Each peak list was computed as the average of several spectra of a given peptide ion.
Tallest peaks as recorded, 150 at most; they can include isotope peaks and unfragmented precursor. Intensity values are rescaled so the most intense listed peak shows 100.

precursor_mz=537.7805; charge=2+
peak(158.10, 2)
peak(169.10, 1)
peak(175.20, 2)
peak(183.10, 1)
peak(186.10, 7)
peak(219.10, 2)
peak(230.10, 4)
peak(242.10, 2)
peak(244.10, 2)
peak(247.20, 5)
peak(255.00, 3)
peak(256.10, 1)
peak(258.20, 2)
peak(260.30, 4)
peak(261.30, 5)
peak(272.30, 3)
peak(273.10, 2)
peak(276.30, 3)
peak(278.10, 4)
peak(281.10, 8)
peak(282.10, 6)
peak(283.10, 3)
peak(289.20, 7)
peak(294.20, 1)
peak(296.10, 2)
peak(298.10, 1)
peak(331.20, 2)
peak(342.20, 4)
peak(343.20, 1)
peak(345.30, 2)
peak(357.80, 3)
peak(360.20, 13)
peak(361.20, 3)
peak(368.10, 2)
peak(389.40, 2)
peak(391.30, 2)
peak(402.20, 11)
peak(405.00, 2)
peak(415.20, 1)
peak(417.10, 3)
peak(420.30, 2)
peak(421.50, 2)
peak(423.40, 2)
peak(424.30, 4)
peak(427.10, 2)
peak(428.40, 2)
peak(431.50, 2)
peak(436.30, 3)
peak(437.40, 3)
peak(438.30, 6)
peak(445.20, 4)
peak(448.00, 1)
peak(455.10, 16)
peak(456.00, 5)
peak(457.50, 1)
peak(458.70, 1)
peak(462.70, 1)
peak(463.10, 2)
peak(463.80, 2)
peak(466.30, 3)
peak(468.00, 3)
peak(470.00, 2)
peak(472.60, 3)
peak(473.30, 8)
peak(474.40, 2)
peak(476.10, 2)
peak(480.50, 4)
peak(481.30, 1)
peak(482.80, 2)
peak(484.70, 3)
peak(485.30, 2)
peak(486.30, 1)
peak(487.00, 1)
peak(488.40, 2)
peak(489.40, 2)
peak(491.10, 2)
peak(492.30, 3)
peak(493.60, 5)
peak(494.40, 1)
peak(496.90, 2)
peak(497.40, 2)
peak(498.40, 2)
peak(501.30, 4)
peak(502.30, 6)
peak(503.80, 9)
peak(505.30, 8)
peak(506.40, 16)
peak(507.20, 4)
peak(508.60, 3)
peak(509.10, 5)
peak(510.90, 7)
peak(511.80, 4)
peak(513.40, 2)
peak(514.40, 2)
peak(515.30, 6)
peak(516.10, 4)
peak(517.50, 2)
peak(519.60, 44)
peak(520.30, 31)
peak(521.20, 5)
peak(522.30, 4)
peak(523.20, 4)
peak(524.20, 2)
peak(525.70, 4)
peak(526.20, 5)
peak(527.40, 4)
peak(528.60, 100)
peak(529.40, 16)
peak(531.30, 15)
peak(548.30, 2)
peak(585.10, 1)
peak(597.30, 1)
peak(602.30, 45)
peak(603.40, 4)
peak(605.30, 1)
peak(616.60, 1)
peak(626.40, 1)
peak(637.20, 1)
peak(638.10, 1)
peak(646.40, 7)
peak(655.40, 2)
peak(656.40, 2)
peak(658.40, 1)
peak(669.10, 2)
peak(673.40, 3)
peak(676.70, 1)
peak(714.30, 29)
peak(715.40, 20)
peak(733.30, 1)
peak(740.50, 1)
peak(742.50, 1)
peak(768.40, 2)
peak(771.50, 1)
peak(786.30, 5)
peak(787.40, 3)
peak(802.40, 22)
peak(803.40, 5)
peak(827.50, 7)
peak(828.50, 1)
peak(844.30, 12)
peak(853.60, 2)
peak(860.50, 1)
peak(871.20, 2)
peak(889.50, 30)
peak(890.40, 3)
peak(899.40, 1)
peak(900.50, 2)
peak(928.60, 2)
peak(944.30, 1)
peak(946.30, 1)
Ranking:
- NASSIAEINR: confident
Elemental formula: C43H75N15O17 | Bonds covered: 8 of 9 | Protein: U2 small nuclear ribonucleoprotein A' (lea1, Q9USX8) | Position in protein: 218-227
Assigned peaks:
mz,ion
186.10,b2
289.20,y2
342.20,b4-H2O
360.20,b4
361.20,b4 isotope
402.20,y3
455.10,b5-H2O
456.00,b5-H2O isotope
473.30,b5
474.40,b5 isotope
528.60,precursor-H2O(2+)
531.30,y4
602.30,y5
603.40,y5 isotope
673.40,b7
715.40,y6
802.40,y7
803.40,y7 isotope
889.50,y8
890.40,y8 isotope
900.50,b9

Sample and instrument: The biological source of the sample is Schizosaccharomyces pombe. Fragmentation = CID. Low-resolution MS/MS; allow 0.5 m/z on fragment masses.